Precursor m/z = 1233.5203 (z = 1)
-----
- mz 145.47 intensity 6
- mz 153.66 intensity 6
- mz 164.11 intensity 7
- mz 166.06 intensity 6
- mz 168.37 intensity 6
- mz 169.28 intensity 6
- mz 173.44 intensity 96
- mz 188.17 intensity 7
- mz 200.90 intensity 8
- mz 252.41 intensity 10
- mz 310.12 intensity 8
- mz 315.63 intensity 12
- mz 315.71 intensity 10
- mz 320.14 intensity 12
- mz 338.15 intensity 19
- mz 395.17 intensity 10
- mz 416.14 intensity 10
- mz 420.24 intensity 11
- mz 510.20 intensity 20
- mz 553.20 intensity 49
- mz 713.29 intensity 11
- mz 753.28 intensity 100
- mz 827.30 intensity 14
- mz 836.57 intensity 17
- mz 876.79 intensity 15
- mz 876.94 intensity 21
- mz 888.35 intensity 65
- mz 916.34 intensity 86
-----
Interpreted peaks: 338.15 b3 | 395.17 b4 | 510.20 b5 | 753.28 b7 | 916.34 b8 | 888.35 a8 | 310.12 internal HGD | 416.14 internal GDQD
Putative peptide: AEHGDQDYIW
Estimated confidence: 99%
Other candidates: none
Calculated monoisotopic mass: 1232.5098 Da | Error: +2.6 ppm | Matched intensity: 49% | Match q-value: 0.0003 | Protein: Bax inhibitor 1 (TMBIM6, P55061) | Protein positions: 196-205 | Species: Homo sapiens | Measured neutral mass: 1232.513 Da

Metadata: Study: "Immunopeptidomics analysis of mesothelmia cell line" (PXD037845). Source organism: Homo sapiens. The peptides went into the measurement without being digested by a protease. Data acquired on Orbitrap Fusion.